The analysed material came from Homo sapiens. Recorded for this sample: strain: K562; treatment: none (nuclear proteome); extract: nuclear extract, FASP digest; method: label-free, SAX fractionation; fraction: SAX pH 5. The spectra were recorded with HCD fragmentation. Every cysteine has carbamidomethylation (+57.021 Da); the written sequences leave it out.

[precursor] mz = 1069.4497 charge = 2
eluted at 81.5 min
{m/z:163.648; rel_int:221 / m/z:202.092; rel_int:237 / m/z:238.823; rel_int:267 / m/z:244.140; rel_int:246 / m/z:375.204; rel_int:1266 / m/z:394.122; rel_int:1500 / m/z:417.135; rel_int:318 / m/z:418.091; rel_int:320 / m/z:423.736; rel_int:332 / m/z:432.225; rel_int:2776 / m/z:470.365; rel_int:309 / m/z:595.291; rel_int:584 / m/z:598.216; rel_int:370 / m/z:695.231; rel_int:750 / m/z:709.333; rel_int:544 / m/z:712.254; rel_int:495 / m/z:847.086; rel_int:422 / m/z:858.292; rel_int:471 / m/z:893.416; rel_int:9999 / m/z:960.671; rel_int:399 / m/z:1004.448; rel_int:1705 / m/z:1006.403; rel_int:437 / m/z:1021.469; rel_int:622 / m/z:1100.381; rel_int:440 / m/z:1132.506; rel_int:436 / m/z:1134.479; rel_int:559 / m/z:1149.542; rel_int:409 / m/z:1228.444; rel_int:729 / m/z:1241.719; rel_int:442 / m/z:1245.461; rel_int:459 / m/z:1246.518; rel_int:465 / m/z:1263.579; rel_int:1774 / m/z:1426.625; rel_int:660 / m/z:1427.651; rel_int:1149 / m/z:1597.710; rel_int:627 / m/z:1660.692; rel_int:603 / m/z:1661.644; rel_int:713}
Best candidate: YN(+0.98)DFGNYNQQPSNYGPMK (very strong, 99%)
Calculated monoisotopic mass: 2136.8847 Da | Mass error: +0.1 ppm | Share of listed intensity explained: 78% | Backbone bonds with an ion: 12 of 17 | From protein: Heterogeneous nuclear ribonucleoproteins A2/B1 (HNRNPA2B1, P22626) | Residues: 300-317 | Species: Homo sapiens
Peak assignments: 375.204: y3, 394.122: b3, 432.225: y4, 595.291: y5, 598.216: b5, 695.231: b6-NH3, 709.333: y6, 712.254: b6, 858.292: b7-NH3, 893.416: y8, 1004.448: y9-NH3, 1021.469: y9, 1100.381: b9-NH3, 1132.506: y10-NH3, 1149.542: y10, 1228.444: b10-NH3, 1245.461: b10, 1263.579: y11, 1426.625: y12, 1597.710: y14